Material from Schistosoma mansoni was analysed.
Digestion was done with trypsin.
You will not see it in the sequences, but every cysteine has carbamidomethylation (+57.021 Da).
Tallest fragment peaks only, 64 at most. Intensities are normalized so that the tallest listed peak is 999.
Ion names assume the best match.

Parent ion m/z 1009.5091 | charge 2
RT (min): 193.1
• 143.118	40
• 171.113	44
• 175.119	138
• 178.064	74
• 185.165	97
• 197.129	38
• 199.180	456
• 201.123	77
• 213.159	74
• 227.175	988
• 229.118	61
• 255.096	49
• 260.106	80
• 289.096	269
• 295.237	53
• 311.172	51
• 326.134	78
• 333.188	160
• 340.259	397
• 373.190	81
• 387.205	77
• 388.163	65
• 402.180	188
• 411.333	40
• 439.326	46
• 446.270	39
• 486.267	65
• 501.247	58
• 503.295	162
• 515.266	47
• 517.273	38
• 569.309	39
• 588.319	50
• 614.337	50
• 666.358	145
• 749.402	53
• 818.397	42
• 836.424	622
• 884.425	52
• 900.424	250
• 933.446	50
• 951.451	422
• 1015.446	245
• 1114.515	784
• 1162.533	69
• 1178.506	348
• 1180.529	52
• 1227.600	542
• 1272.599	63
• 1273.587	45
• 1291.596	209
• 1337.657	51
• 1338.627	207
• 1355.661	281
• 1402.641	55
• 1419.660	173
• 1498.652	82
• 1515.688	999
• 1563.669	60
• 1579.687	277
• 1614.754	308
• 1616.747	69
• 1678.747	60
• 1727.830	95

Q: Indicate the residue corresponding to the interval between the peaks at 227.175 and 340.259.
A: Spacing 113.084 -> leucine or isoleucine (L/I), residue mass 113.084.

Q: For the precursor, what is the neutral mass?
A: By the relation M = (m/z − 1.00728) × 2, M is 2017.004 Da.

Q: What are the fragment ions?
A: y1+ +R (175.119), y3+ +GT (333.188), y4+ +L (446.270), y5+ +G (503.295), y6+ +Y (666.358), y8+ +SM(+15.99) (900.424), y9+ +D (1015.446), y10+ +Y (1178.506), y11+ +L (1291.596), y12+ +Q (1419.660), y13+ +C (1579.687), y14+ +V (1678.747), b2+ +LL (227.175), b3+ +L (340.259), b4+ +V (439.326), y5-NH3+ (486.267), y8-CH4SO+ (836.424), y9-CH4SO+ (951.451), y10-CH4SO+ (1114.515), y11-CH4SO+ (1227.600), y11-H2O+ (1273.587), y12-CH4SO+ (1355.661), y12-NH3+ (1402.641), y13-CH4SO+ (1515.688), y14-CH4SO+ (1614.754), y15-CH4SO+ (1727.830), a2+ (199.180), a4+ (411.333), LVC internal (373.190), VCQ internal (388.163), CQL internal (402.180), LVCQ internal (501.247)

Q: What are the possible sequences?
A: LLLVCQLYDSM(+15.99)YGLGTR, 0.99

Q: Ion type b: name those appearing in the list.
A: b2, b3 and b4.